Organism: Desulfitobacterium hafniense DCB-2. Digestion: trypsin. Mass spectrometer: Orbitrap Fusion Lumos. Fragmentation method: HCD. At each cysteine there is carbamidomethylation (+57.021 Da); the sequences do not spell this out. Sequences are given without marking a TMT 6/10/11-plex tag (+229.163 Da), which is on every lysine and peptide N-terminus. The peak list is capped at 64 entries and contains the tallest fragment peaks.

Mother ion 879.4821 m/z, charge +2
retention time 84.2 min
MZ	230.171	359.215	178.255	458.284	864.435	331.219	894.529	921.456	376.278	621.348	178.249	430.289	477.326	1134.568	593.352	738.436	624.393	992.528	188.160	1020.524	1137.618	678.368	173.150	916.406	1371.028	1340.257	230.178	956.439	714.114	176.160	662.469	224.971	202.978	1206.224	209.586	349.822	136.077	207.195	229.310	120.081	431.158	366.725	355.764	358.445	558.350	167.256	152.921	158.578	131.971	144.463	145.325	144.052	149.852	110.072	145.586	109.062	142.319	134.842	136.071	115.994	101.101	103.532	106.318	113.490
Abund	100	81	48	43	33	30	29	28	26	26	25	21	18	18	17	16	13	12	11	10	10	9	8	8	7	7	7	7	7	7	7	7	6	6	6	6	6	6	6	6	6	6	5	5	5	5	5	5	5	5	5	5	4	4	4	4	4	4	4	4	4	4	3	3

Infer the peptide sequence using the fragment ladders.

Given a precursor m/z of 879.4821 and a charge of 2+, the neutral mass equals 1756.950 Da.

Here is the y series, read from the C-terminus and starting from water plus a proton (19.018):
y1 376.278: +357.260 = K(+229.16)
y2 477.326: +101.048 = T
y3 624.393: +147.067 = F
y4 738.436: +114.043 = N
y 894.529: +156.093 = a gap that may be R, or G + V (this step gives no order)
y 1137.618: +243.089 = a gap that may be D + Q, or E + N, or G + W (this step gives no order)
Mass difference, last y ion to MH+: 620.34 = a gap, not read here

The b ladder begins at 1.007 (a proton) and is read from the N-terminus:
b1 359.215: +358.208 = E with the terminal +229.16
b2 458.284: +99.069 = V
b3 621.348: +163.064 = Y
b4 678.368: +57.020 = G
b 864.435: +186.067 = a gap that may be W, or A + D, or E + G (this step gives no order)
b 921.456: +57.021 = G
b 1020.524: +99.068 = V
b 1134.568: +114.044 = N
Delta mass, final b ion to full peptide (MH+ minus water): 605.38 = a gap, not read here

These steps get as far as EVYG[186.067]GVNFTK, leaving the gaps open.

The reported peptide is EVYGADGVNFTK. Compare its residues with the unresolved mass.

186.067 = AD (calculated 186.064)
The peptide's calculated mass is 1756.940 Da.

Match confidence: near certain, 99%
Ions assigned:
imm. F: 120.081
imm. Y: 136.077
whole tag: 230.171
a1: 331.219
b1: 359.215
y1: 376.278
a2: 430.289
b2: 458.284
y2: 477.326
a3: 593.352
b3: 621.348
y3: 624.393
b4: 678.368
y4: 738.436
b6: 864.435
y6: 894.529
b7: 921.456
y7-NH3: 992.528
b8: 1020.524
b9: 1134.568
y9: 1137.618